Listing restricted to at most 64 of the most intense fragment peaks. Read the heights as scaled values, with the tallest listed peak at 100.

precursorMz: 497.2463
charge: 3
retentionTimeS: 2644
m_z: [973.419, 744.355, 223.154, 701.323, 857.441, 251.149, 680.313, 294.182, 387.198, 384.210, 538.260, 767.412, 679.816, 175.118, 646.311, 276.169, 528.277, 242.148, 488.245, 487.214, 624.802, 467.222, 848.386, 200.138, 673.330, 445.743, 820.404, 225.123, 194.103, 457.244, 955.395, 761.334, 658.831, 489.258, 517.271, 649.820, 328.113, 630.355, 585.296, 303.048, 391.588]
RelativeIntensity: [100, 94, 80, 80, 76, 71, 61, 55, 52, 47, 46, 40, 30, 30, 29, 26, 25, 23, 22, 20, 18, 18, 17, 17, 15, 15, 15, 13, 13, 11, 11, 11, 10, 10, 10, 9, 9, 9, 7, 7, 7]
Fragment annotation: y1 175.118, y3 387.198, y3^2 194.103, y4 488.245, y6 646.311, y7 761.334, y9 973.419, y9^2 487.214, y11^2 624.802, b2 242.148, y12-H2O^2 679.816, y12-NH3^2 680.313, b2-NH3 225.123, internal-PDD 328.113
Hits:
  IQFKPDDGTTPDR, near certain, 99%
Modified residues: none | Elemental formula: C64H100N18O23 | Calculated monoisotopic mass: 1488.7209 Da | Mass error: -2.5 ppm | Share of listed intensity explained: 34% | Backbone bonds with an ion: 7 of 12 | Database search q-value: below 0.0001
Likely interfering peptide: HLTDAYFK, charge 2, m/z 497.75; its peaks: b2 251.149, y2 294.182, y3 457.244, b4 467.222, y4 528.277, b5 538.260, b6 701.323, y6 744.355, b7 848.386, y7 857.441

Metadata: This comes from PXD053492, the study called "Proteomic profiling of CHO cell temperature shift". Derived from Cricetulus griseus. Recorded for this sample: strain: CHO-K1 (monoclonal antibody producing); material: cells; medium: SFM-II; treatment: 37 °C (no shift). Enzyme used for proteolysis: trypsin. The mass spectrometer used was Orbitrap Eclipse, with HCD as the fragmentation method.